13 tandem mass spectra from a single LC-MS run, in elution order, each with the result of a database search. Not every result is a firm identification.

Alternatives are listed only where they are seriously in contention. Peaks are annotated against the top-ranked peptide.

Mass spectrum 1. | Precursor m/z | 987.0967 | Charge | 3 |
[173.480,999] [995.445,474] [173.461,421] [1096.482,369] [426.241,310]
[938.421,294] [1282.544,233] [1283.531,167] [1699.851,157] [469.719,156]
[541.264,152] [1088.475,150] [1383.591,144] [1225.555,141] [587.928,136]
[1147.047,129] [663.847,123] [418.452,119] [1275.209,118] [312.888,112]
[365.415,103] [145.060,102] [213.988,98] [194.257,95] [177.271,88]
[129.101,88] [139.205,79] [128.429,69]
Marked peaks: 145.060 -> b2; 426.241 -> y4; 469.719 -> y9++; 541.264 -> y5; 938.421 -> y9; 995.445 -> y10; 1088.475 -> b11; 1096.482 -> y11; 1225.555 -> y12; 1282.544 -> y13; 1383.591 -> y14
Likeliest peptide: SGSQSSEEKPASGASGETGETGPNADN[Deamidated]GPPR
Assignment confidence: probable, 90%
Runners-up: n/a
Molecular formula: C116H183N37O54
Organism: Labeo rohita
Precursor neutral mass: 2958.268 Da
Order taken from the database: S1-G2, S3-A11, S12-E17, P23-D26, G28-R31

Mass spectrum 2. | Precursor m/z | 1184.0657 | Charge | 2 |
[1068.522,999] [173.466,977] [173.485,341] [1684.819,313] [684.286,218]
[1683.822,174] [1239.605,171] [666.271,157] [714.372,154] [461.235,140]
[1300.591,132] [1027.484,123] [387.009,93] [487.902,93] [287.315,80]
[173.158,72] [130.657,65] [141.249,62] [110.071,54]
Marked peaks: 461.235 -> y5; 666.271 -> b8-H2O; 684.286 -> b8; 714.372 -> y8; 1068.522 -> y12; 1683.822 -> y18; 1684.819 -> y18 isotope
Likeliest peptide: GEQGPSGAP[Oxidation]GFQGLP[Oxidation]GP[Oxidation]AGPVGEAGK
Assignment confidence: unlikely, 35%
Runners-up: n/a
Precursor neutral mass: 2366.117 Da

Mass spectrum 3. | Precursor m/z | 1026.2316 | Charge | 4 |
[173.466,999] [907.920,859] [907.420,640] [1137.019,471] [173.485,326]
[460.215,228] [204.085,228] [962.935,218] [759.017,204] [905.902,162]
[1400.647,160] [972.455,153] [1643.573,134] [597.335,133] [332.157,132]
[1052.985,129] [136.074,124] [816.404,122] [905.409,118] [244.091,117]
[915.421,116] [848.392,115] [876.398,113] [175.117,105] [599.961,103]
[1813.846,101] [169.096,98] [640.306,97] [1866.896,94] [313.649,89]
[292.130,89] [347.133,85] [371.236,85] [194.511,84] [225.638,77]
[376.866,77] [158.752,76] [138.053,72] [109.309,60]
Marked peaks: 136.074 -> immonium Y; 175.117 -> y1; 244.091 -> internal-GGE; 332.157 -> internal-PAY; 371.236 -> y3; 460.215 -> internal-PAYQ; 597.335 -> y5; 876.398 -> b9; 905.409 -> b18-H2O++; 905.902 -> b18-NH3++; 907.420 -> y16++; 907.920 -> y16++ isotope; 962.935 -> b19++; 1052.985 -> y18++; 1137.019 -> y20++; 1400.647 -> y11; 1813.846 -> y16
Likeliest peptide: MGGEGPPLHPQSPQQNTAPAYQPSAASPNYHYEPEPVR via the M+2 peak
Assignment confidence: possible, 55%
Runners-up: n/a
Precursor neutral mass: 4100.897 Da (M+2 peak)

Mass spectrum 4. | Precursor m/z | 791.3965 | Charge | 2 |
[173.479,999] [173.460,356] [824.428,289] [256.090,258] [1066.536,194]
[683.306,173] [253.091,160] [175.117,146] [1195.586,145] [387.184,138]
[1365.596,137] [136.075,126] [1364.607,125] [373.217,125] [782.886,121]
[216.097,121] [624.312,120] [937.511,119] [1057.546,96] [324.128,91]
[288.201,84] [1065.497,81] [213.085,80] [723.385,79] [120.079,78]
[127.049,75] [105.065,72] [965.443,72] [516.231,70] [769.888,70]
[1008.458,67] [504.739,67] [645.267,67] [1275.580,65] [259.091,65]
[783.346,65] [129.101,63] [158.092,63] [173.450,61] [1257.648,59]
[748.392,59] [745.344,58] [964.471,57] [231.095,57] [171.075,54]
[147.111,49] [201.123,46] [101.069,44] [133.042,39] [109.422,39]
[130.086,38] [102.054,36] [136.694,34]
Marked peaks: 102.054 -> immonium E; 158.092 -> y1-NH3; 175.117 -> y1; 256.090 -> b2-H2O; 373.217 -> y3; 387.184 -> b3; 516.231 -> b4; 624.312 -> y5; 645.267 -> b5; 723.385 -> y6; 782.886 -> precursor-NH3++; 824.428 -> y7; 937.511 -> y8; 1066.536 -> y9; 1195.586 -> y10
Likeliest peptide: [Carbamyl]-TELEEITVNHPTR
Assignment confidence: likely, 80%
Runners-up: n/a
Precursor neutral mass: 1580.778 Da

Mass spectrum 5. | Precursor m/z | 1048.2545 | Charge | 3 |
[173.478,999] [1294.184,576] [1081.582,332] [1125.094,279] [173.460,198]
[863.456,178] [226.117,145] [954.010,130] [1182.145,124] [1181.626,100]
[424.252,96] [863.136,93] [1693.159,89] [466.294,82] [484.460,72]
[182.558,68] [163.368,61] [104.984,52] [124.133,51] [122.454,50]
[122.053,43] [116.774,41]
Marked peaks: 424.252 -> b5-H2O; 954.010 -> y19++; 1081.582 -> y22++; 1125.094 -> y23++; 1181.626 -> y24++; 1294.184 -> y26++
Likeliest peptide: VLAASLPQISPSAPPPTASISPPPRPPGPVSR via the M+1 peak
Assignment confidence: possible, 60%
Runners-up: n/a
Precursor neutral mass: 3141.742 Da (M+1 peak)

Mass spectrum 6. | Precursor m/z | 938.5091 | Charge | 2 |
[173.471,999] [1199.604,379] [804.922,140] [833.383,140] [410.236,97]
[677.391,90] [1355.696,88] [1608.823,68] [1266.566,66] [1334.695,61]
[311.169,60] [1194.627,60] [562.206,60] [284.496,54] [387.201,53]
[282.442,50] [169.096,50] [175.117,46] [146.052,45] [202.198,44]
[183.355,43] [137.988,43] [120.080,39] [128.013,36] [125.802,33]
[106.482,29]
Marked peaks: 120.080 -> immonium F; 169.096 -> b2; 175.117 -> y1; 311.169 -> internal-PGVG; 410.236 -> internal-PGVGV; 677.391 -> b8; 804.922 -> y17++; 833.383 -> y8; 1199.604 -> y12; 1355.696 -> y14; 1608.823 -> y17
Likeliest peptide: APVPGVGVPGLVPGQGFN[Deamidated]GR
Assignment confidence: likely, 80%
Runners-up: APVPGVGVPGLVPGQ[Deamidated]GFNGR (unlikely, 10%)
The peaks do not settle the modification site.
Precursor neutral mass: 1875.004 Da

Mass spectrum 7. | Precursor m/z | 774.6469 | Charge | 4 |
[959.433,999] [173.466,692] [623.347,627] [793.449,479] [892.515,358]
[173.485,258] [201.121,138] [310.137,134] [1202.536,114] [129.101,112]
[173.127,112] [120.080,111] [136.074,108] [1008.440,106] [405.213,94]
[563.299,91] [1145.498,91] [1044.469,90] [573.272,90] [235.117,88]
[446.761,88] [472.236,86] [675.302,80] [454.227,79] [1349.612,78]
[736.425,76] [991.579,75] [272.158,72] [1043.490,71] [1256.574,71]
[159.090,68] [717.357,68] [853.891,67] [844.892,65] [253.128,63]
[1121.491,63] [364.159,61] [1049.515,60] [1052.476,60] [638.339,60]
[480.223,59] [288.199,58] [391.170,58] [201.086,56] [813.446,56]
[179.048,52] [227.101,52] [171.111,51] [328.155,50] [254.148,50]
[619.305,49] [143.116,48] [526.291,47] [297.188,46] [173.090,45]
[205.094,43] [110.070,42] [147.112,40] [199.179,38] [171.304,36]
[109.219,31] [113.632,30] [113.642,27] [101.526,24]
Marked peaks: 110.070 -> immonium H; 129.101 -> y1-H2O; 143.116 -> a2; 147.112 -> y1; 171.111 -> b2; 254.148 -> b3-H2O; 272.158 -> b3; 364.159 -> internal-EHP; 446.761 -> y8++; 454.227 -> b5-H2O; 472.236 -> b5; 526.291 -> y4; 623.347 -> y5; 638.339 -> y12-NH3++; 736.425 -> y6; 793.449 -> y7; 892.515 -> y8; 991.579 -> y9; 1052.476 -> b20++
Likeliest peptide: LGTAEIEDALDEHPDVPETAVVGIPHEIK via the M+1 peak
Assignment confidence: probable, 90%
Runners-up: n/a
Molecular formula: C136H216N34O48
Organism: Labeo rohita
Precursor neutral mass: 3094.558 Da (M+1 peak)
Order taken from the database: L1-G2, A4-E5, I6-A20, H26-I28

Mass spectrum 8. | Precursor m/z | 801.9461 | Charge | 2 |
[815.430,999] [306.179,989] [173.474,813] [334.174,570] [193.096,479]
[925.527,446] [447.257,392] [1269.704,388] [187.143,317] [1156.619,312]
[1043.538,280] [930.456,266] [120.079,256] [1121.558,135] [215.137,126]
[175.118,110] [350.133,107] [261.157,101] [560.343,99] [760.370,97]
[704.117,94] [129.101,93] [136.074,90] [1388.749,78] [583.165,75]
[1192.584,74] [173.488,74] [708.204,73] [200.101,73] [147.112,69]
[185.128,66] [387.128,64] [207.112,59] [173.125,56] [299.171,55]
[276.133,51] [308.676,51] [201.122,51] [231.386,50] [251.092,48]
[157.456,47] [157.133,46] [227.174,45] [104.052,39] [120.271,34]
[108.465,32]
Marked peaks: 136.074 -> immonium Y; 175.118 -> y1; 193.096 -> a1; 227.174 -> internal-II; 306.179 -> a2; 334.174 -> b2; 447.257 -> b3; 560.343 -> b4; 815.430 -> y8; 930.456 -> y9; 1043.538 -> y10; 1156.619 -> y11; 1269.704 -> y12
Likeliest peptide: [Carbamidomethyl]-YIIILDPAVSTGQR
Assignment confidence: unlikely, 35%
Runners-up: n/a
Precursor neutral mass: 1601.878 Da

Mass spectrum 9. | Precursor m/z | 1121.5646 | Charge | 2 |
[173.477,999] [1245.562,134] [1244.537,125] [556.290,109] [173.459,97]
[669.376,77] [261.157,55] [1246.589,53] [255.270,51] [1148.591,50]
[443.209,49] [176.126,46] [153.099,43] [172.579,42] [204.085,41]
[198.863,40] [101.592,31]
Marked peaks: 261.157 -> y2; 443.209 -> b4; 556.290 -> b5; 669.376 -> b6
Likeliest peptide: DVVEILLSQPNC[Carbamidomethyl]ELNQQNK via the M+1 peak
Assignment confidence: possible, 40%
Runners-up: DVVEILLSQPN[Deamidated]C[Carbamidomethyl]ELNQQNK (unlikely, 5%); DVVEILLSQPNC[Carbamidomethyl]ELN[Deamidated]QQNK (unlikely, 5%)
Either deamidation, or the instrument picked a heavier isotope.
Precursor neutral mass: 2241.115 Da (M+1 peak)

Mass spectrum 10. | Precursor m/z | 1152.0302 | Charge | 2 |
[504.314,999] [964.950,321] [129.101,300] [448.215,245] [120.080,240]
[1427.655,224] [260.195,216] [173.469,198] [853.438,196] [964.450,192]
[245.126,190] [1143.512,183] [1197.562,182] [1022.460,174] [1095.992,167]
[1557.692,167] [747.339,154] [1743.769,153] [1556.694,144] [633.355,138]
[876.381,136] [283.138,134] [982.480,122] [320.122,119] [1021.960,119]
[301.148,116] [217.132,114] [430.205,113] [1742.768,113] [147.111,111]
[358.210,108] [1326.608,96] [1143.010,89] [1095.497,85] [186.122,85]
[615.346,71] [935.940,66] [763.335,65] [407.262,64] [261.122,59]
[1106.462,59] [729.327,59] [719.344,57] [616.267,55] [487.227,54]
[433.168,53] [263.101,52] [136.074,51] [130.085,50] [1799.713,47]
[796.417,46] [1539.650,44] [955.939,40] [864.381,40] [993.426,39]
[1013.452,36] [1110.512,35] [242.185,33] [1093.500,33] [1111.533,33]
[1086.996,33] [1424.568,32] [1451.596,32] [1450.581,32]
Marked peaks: 120.080 -> immonium F; 129.101 -> y1-H2O; 130.085 -> y1-NH3; 136.074 -> immonium Y; 147.111 -> y1; 186.122 -> internal-GK; 217.132 -> internal-PF-CO; 242.185 -> y2-H2O; 245.126 -> internal-PF; 260.195 -> y2; 358.210 -> internal-PFL; 407.262 -> y3; 504.314 -> y4; 615.346 -> y5-H2O; 633.355 -> y5; 796.417 -> y6; 853.438 -> y7; 935.940 -> y15++; 955.939 -> y16-NH3++; 964.450 -> y16++; 964.950 -> y16++ isotope; 982.480 -> y8; 1093.500 -> y9-NH3; 1143.010 -> precursor-H2O++; 1143.512 -> precursor-NH3++; 1197.562 -> y10; 1326.608 -> y11; 1427.655 -> y12; 1556.694 -> y13; 1557.692 -> y13 isotope; 1742.768 -> y14; 1743.769 -> y14 isotope
Likeliest peptide: [Carbamyl]-AFNGKWETESQEGYEPFLK
Assignment confidence: probable, 90%
Runners-up: n/a
Molecular formula: C105H147N25O34
Organism: Labeo rohita
Precursor neutral mass: 2302.046 Da
Order taken from the database: A1-N3, S10-Q11

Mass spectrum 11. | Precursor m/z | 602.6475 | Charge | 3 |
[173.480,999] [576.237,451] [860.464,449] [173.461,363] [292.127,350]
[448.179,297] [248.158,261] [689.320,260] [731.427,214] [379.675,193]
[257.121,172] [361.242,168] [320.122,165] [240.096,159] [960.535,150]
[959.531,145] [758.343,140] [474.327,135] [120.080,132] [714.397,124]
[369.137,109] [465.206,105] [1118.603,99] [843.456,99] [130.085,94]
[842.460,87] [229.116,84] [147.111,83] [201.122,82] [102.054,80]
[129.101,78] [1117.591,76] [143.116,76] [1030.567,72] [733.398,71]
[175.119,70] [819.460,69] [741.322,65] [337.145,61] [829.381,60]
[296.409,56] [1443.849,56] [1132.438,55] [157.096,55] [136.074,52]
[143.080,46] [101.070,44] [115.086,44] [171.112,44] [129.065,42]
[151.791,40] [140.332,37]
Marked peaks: 101.070 -> immonium Q; 102.054 -> immonium E; 120.080 -> immonium F; 129.101 -> y1-H2O; 130.085 -> y1-NH3; 143.116 -> internal-AV-CO; 147.111 -> y1; 171.112 -> internal-AV; 201.122 -> internal-LS; 229.116 -> internal-VE; 248.158 -> y2; 257.121 -> internal-QQ; 292.127 -> a2; 320.122 -> b2; 361.242 -> y3; 448.179 -> b3; 474.327 -> y4; 576.237 -> b4; 689.320 -> b5; 714.397 -> y6-NH3; 731.427 -> y6; 758.343 -> b6-H2O; 829.381 -> b7-H2O; 842.460 -> y7-H2O; 860.464 -> y7; 959.531 -> y8; 960.535 -> y8 isotope; 1030.567 -> y9; 1117.591 -> y10; 1118.603 -> y10 isotope
Likeliest peptide: [Carbamidomethyl]-DFQQLSAVEQELLTK
Assignment confidence: likely, 70%
Runners-up: n/a
Precursor neutral mass: 1804.921 Da

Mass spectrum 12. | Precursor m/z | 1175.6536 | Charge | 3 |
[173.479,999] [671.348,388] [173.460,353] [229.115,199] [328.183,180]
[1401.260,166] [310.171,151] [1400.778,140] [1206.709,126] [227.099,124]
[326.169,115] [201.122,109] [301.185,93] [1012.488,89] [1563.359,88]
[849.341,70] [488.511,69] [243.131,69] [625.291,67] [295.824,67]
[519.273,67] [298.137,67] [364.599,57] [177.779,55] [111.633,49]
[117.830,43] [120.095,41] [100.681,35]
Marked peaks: 201.122 -> a2; 229.115 -> b2; 298.137 -> internal-APE; 301.185 -> y3; 310.171 -> b3-H2O; 326.169 -> internal-PEV; 328.183 -> b3; 671.348 -> y6; 1206.709 -> y11; 1400.778 -> y27++; 1563.359 -> y30++
Likeliest peptide: EVVAPEVPAADLTVSDKAPLLSDPILLVPIC[Carbamidomethyl]PGK via the M+1 peak
Assignment confidence: possible, 60%
Runners-up: n/a
Precursor neutral mass: 3523.939 Da (M+1 peak)

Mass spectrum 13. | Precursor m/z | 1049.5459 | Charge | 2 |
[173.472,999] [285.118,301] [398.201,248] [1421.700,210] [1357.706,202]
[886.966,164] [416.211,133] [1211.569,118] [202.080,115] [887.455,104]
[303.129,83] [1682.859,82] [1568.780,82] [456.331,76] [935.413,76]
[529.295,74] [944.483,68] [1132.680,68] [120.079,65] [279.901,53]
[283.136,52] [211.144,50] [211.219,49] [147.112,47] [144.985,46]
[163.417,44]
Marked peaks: 120.079 -> immonium F; 147.112 -> y1; 202.080 -> b2; 211.144 -> internal-PL; 285.118 -> b3-H2O; 303.129 -> b3; 398.201 -> b4-H2O; 416.211 -> b4; 529.295 -> b5; 1211.569 -> y10; 1357.706 -> y12-CH4SO; 1421.700 -> y12; 1568.780 -> y13
Likeliest peptide: NSTIIFPLPIDMM[Oxidation]QSFVK via the M+1 peak
Assignment confidence: unlikely, 35%
Runners-up: NSTIIFPLPIDM[Oxidation]MQSFVK via the M+1 peak (unlikely, 35%); NSTIIFPLP[Oxidation]IDMMQSFVK via the M+1 peak (unlikely, 15%)
The peaks do not settle the modification site.
Organism: Labeo rohita
Precursor neutral mass: 2097.077 Da (M+1 peak)

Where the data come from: Material from Labeo rohita was analysed. Conditions of this sample: material: intestine tissue; treatment: vehicle (PBS injection); time: 48 hours post infection. Enzymatic digestion was performed using trypsin. Instrument used: Orbitrap Fusion. Fragmentation used: HCD.